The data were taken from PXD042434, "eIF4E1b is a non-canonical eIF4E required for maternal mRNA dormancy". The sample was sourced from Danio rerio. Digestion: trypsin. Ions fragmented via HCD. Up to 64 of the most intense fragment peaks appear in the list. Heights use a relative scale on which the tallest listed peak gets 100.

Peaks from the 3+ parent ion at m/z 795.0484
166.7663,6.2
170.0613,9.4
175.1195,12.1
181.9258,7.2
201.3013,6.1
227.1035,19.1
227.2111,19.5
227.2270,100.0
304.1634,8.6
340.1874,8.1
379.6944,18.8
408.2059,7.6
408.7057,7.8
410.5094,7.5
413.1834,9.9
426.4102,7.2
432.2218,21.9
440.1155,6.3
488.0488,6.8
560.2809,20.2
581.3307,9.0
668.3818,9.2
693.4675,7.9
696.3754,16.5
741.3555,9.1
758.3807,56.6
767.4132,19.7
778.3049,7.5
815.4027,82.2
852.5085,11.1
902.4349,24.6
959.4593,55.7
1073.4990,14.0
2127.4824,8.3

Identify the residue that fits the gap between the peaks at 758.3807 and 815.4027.
Delta = 57.0220; match: glycine (G) (residue mass 57.0215).

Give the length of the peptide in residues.
The peptide has 23 residues.

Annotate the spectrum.
y1 +R	175.1195
y2 +E	304.1634
y3 +Q	432.2218
y4 +Q	560.2809
y6 +PT	758.3807
y6²⁺	379.6944
y7 +G	815.4027
y7²⁺	408.2059
y8 +S	902.4349
y9 +G	959.4593
y10 +N	1073.4990
b3 +WPE	413.1834
b6 +LGI	696.3754
b7 +A	767.4132
y6-NH3	741.3555
a6	668.3818
int(PE)	227.1035
int(PEL)	340.1874
int(PELGIA)	581.3307
y7²⁺+i	408.7057

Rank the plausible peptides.
WPELGIALGGDSNNGSGPTQQER
Probability: 99%
Close rivals: nothing close

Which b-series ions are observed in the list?
b3, b6 and b7.